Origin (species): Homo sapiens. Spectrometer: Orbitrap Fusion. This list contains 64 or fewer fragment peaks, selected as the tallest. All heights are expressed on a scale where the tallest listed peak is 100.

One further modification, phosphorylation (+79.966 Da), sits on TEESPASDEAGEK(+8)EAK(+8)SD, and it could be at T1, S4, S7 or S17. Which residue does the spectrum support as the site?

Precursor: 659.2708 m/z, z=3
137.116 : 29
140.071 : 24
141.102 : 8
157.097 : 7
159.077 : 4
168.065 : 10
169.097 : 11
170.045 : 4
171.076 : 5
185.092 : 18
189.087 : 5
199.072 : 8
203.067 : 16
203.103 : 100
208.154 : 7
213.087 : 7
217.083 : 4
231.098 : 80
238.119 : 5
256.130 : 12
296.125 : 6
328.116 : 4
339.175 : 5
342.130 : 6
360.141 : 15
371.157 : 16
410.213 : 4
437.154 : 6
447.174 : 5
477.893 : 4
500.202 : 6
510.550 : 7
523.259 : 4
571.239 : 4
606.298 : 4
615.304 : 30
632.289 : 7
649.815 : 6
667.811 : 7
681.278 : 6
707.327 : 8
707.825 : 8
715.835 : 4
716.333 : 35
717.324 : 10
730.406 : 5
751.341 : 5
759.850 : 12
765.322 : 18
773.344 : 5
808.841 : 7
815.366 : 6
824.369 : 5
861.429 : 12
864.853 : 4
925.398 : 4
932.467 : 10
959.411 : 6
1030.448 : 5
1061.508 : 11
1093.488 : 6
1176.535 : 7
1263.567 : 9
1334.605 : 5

The site is S17, that is, TEESPASDEAGEK(+8)EAK(+8)S(ph)D. y3 at 437.154, y8 at 959.411 and y9 at 1030.448 can be explained by S17 but not by S7. The evidence from y3 at 437.154, y14^2 at 765.322 and y8 at 959.411 fits S17 and not S4. The ions b2 at 231.098, b3 at 360.141 and y14^2 at 765.322 fit S17 and not T1.

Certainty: near certain, 99%
Fragment assignments:
ion	m/z
internal PA-28	141.102
internal SP-28	157.097
internal AS	159.077
internal PA	169.097
internal SP	185.092
internal ES-28	189.087
internal ES-18	199.072
y2-98	203.067
a2	203.103
internal AK(+8)	208.154
b2-18	213.087
internal ES	217.083
b2	231.098
internal SPA-18	238.119
internal SPA	256.130
y3-98	339.175
b3-18	342.130
b3	360.141
internal PASD	371.157
y4-98	410.213
y3	437.154
b4	447.174
internal PASDE	500.202
y10-18^2	571.239
y12-98^2	632.289
y13-98^2	667.811
y12^2	681.278
y14-98^2	716.333
y15-98^2	759.850
y14^2	765.322
y6	773.344
y15^2	808.841
y16-98^2	824.369
y8-98	861.429
y16-17^2	864.853
y9-98	932.467
y8	959.411
y9	1030.448
y10-98	1061.508
y11-98	1176.535
y12-98	1263.567
y13-98	1334.605